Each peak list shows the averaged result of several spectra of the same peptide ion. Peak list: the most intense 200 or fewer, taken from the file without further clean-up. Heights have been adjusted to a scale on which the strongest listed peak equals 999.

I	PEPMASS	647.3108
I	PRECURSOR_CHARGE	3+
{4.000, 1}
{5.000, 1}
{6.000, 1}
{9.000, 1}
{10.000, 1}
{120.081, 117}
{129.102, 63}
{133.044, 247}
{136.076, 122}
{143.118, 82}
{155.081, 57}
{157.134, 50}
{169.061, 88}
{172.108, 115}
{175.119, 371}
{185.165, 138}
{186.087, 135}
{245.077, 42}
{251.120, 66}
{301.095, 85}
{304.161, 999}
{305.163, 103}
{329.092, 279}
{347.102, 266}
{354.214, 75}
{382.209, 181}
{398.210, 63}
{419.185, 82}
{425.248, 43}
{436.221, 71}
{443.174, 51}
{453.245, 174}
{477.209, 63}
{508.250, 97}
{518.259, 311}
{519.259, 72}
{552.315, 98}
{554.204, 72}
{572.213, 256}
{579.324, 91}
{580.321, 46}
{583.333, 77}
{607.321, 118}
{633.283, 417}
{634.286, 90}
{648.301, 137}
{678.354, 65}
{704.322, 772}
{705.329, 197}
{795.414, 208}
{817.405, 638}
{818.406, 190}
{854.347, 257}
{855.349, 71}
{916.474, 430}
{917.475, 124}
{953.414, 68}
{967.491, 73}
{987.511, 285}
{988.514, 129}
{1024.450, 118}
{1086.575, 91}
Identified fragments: 175.119 -> y1 +R, 304.161 -> y2 +E, 419.185 -> y3 +D, 518.259 -> y4 +V, 633.283 -> y5 +D, 704.322 -> y6 +A, 817.405 -> y7 +I, 916.474 -> y8 +V, 987.511 -> y9 +A, 1086.575 -> y10 +V, 347.102 -> b3 +EGC[Carbamidomethyl], 572.213 -> b5 +PQ, 854.347 -> b8 +PGQ, 953.414 -> b9 +V, 1024.450 -> b10 +A, 251.120 -> y4-17^2, 169.061 -> b2-18, 329.092 -> b3-18, 554.204 -> b5-18, 155.081 -> int PG, 186.087 -> int GQ, 245.077 -> int DE, 382.209 -> int PGQV, 443.174 -> int GC[Carbamidomethyl]PQ, 453.245 -> int PGQVA, 508.250 -> int PQPGQ, 552.315 -> int PGQVAV, 607.321 -> int PQPGQV, 133.044 -> imm(C(cam)), 305.163 -> y2 13C, 519.259 -> y4 13C, 634.286 -> y5 13C, 705.329 -> y6 13C, 818.406 -> y7 13C, 855.349 -> b8 13C, 917.475 -> y8 13C, 988.514 -> y9 13C
ID: EGC[Carbamidomethyl]PQPGQVAVIADVDER
Est. probability: 99%
Intensity explained: 82%
Order taken from the database: E1-C3, P4-Q5, P6-Q8

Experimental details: Origin (species): Escherichia coli. Peptides were fragmented with HCD.